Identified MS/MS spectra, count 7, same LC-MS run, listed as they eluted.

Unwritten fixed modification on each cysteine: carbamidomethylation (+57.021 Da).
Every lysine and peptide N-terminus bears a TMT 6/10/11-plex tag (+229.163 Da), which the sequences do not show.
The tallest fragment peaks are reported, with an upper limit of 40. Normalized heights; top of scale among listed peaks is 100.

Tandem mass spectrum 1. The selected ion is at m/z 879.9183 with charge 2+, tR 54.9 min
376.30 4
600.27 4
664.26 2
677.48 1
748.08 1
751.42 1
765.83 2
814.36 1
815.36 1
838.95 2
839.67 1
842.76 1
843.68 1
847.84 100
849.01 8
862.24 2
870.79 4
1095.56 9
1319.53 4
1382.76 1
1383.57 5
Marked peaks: 376.30 = y1 | 1095.56 = y7 | 664.26 = b4 | 1383.57 = b10 | 870.79 = precursor-H2O 2+
First choice: M(+15.99)TADSQEEMDK
Probability correct: 0.90
Other possibilities: none found

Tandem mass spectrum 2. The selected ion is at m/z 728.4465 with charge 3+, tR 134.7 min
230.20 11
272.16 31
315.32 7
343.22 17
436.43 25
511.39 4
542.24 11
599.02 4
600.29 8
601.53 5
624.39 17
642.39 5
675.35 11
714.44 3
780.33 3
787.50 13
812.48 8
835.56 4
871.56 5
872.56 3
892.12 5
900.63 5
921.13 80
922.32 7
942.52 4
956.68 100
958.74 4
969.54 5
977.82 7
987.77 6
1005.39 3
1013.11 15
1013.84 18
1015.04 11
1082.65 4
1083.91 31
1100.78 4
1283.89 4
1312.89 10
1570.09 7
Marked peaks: 272.16 = y2 | 871.56 = y5 | 436.43 = y5 2+ | 1083.91 = y7 | 599.02 = y8 2+ | 1283.89 = y9 | 642.39 = y9 2+ | 780.33 = y11 2+ | 921.13 = y14 2+ | 343.22 = b1 | 511.39 = b3 | 624.39 = b4 | 787.50 = b5 | 900.63 = b6 | 987.77 = b7 | 1100.78 = b8 | 1312.89 = b10 | 835.56 = b11 2+ | 892.12 = b12 2+ | 956.68 = b13 2+ | 1005.39 = b14 2+ | 1082.65 = b8-H2O | 315.32 = a1 | 542.24 = y7 2+ or b8-H2O 2+
First choice: LPALYLSLPDKIEPR
Probability correct: 0.99
Other possibilities: none found

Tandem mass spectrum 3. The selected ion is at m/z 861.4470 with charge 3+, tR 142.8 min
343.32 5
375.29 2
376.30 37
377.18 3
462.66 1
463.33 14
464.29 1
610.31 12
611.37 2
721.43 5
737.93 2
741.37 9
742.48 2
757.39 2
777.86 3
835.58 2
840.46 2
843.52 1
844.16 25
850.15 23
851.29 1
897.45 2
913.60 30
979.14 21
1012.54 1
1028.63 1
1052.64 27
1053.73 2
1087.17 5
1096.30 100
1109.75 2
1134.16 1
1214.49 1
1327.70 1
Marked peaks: 376.30 = y1 | 463.33 = y2 | 610.31 = y3 | 757.39 = y4 | 343.32 = b1 | 721.43 = b11 2+ | 777.86 = b12 2+ | 897.45 = a7 | 913.60 = y6 or b15 2+ | 377.18 = y1 isotope | 464.29 = y2 isotope | 611.37 = y3 isotope
First choice: IPGGEIEQCEVLDGVM(+15.99)FSK
Probability correct: 0.90
Other possibilities: none found

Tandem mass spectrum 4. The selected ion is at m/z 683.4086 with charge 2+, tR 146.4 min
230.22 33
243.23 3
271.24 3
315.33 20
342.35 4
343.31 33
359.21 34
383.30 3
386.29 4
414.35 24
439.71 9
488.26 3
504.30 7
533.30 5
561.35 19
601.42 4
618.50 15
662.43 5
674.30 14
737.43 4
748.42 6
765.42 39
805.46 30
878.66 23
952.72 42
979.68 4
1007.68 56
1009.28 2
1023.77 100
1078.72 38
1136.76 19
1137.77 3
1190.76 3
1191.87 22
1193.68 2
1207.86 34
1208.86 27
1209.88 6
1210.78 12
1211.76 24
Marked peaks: 359.21 = y3 | 488.26 = y4 | 601.42 = y5 | 748.42 = y6 | 805.46 = y7 | 952.72 = y8 | 1023.77 = y9 | 343.31 = b1 | 414.35 = b2 | 561.35 = b3 | 618.50 = b4 | 765.42 = b5 | 878.66 = b6 | 1007.68 = b7 | 1078.72 = b8 | 1191.87 = b9 | 271.24 = y2-NH3 | 342.35 = y3-NH3 | 315.33 = a1 | 386.29 = a2 | 533.30 = a3 | 737.43 = a5 | 979.68 = a7 | 674.30 = precursor-H2O 2+
First choice: IAFGFLEAIR
Probability correct: 0.99
Other possibilities: none found

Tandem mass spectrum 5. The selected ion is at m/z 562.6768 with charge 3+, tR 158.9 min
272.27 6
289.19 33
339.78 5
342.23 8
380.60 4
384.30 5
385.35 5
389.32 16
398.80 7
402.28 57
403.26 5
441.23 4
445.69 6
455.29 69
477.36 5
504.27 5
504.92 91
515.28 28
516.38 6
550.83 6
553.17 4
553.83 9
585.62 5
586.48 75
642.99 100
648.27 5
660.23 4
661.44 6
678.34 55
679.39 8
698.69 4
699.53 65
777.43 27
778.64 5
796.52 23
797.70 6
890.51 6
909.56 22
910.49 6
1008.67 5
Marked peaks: 289.19 = y2 | 402.28 = y3 | 515.28 = y4 | 678.34 = y5 | 339.78 = y5 2+ | 777.43 = y6 | 389.32 = y6 2+ | 890.51 = y7 | 445.69 = y7 2+ | 550.83 = y9 2+ | 796.52 = b5 | 909.56 = b6 | 1008.67 = b7 | 504.92 = b7 2+ | 586.48 = b8 2+ | 642.99 = b9 2+ | 699.53 = b10 2+ | 384.30 = y3-H2O | 661.44 = y5-NH3 | 455.29 = b6 2+ or b2-H2O | 403.26 = y3 isotope | 516.38 = y4 isotope | 679.39 = y5 isotope | 797.70 = b5 isotope | 910.49 = b6 isotope
First choice: ENLPLIVYLLNR
Probability correct: 0.99
Other possibilities: none found

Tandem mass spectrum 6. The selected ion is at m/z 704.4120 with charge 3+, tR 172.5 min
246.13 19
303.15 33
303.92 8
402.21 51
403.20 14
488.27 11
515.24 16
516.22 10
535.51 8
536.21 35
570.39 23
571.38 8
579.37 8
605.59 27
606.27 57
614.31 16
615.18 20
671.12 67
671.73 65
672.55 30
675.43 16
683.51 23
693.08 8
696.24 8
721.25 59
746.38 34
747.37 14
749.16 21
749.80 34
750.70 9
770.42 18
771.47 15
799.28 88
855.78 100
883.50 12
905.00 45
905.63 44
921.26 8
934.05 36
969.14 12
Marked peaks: 246.13 = y2 | 303.15 = y3 | 402.21 = y4 | 515.24 = y5 | 614.31 = y6 | 770.42 = y8 | 883.50 = y9 | 683.51 = y14 2+ | 675.43 = b4 | 746.38 = b5 | 579.37 = b9 2+ | 615.18 = b10 2+ | 671.73 = b11 2+ | 721.25 = b12 2+ | 749.80 = b13 2+ | 799.28 = b14 2+ | 855.78 = b15 2+ | 905.00 = b16 2+ | 969.14 = b18 2+ | 570.39 = b9-H2O 2+ | 403.20 = y4 isotope | 747.37 = b5 isotope
First choice: MNTVAPNLSALVGVLVGAR
Probability correct: 0.99
Other possibilities: none found

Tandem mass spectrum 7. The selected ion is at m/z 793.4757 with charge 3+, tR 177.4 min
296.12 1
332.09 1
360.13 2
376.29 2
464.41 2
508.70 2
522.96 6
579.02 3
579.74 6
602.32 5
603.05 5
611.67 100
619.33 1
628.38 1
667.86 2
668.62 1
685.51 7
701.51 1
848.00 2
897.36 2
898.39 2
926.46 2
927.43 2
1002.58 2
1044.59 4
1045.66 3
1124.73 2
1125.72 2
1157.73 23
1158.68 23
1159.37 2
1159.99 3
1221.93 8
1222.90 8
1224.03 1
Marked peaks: 926.46 = y6 | 1124.73 = y8 | 1221.93 = y9 | 611.67 = y9 2+ | 685.51 = b4 | 1044.59 = b7 | 522.96 = b7 2+ | 1157.73 = b8 | 602.32 = y9-H2O 2+ | 1045.66 = b7 isotope | 1125.72 = y8 isotope | 1222.90 = y9 isotope
First choice: DNLLPDFLPPTPLLNLK
Probability correct: 0.99
Other possibilities: none found

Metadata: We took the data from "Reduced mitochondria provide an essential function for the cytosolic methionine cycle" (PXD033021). Taxon: Paratrimastix pyriformis. Experimental condition: material: cells; tmt channels: differential centrifugation subcellular fractions (LOPIT). The peptides result from digestion with trypsin. Instrument and fragmentation method: Orbitrap Fusion, CID. Fragments were measured at unit resolution, so match them within 0.5 m/z.